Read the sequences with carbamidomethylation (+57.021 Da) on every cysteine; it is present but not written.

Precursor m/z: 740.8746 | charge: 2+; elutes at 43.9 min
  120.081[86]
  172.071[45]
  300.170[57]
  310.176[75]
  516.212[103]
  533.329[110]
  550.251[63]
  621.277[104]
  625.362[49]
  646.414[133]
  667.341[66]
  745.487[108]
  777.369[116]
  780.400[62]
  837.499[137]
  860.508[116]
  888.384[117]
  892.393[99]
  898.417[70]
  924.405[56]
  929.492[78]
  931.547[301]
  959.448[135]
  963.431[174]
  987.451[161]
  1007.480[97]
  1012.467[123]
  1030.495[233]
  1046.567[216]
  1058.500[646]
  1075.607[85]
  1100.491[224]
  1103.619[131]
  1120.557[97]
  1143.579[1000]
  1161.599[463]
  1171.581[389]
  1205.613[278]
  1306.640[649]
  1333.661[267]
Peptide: FGAFENTVVALYK with a sodium ion in place of a proton (+21.982 Da); the site is not settled
How sure: highly likely, 90%
Neutral mass: 1479.735 Da
Peak labels:
120.08: imm. F
310.18: y2
667.34: y12 2+
888.38: b8
987.45: b9
1030.50: a10
1058.50: b10
1143.58: a11
1171.58: b11
1205.61: y10
1333.66: y12

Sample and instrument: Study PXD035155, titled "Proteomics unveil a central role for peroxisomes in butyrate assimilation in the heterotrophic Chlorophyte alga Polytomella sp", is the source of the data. The sample derives from Polytomella sp. SAG 198.80. The enzyme used for digestion was trypsin. Instrument of acquisition: Q Exactive HF.